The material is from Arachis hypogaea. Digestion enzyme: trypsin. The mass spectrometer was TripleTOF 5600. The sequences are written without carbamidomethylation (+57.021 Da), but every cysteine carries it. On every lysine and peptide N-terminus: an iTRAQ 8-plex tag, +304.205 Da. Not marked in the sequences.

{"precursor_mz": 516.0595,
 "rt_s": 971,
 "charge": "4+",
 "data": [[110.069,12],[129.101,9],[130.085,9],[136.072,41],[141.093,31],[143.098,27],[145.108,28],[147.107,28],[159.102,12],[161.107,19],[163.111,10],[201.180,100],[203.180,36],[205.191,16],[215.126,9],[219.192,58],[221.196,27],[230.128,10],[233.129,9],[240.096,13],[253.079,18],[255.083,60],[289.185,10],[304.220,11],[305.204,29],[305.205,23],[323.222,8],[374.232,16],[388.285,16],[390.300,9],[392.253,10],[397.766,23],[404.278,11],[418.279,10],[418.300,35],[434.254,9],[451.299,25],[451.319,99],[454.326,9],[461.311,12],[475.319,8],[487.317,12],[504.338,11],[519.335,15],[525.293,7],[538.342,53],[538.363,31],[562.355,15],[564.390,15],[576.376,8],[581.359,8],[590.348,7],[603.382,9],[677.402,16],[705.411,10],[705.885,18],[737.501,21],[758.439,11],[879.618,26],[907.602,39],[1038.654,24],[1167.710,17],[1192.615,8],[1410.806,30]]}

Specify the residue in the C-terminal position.
Lysine, K.

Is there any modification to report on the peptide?
The answer is no.

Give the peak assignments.
451.32  y1+ +K
538.34  y2+ +S
737.50  b1+ +K
397.77  b2++ +G
907.60  b3+ +L
1038.65  b4+ +M
1167.71  b5+ +E
1410.81  b7+ +QD
705.89  b7++
879.62  a3+

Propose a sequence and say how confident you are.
{"KGLMEQDLSK": 0.99}

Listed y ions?
y1 and y2.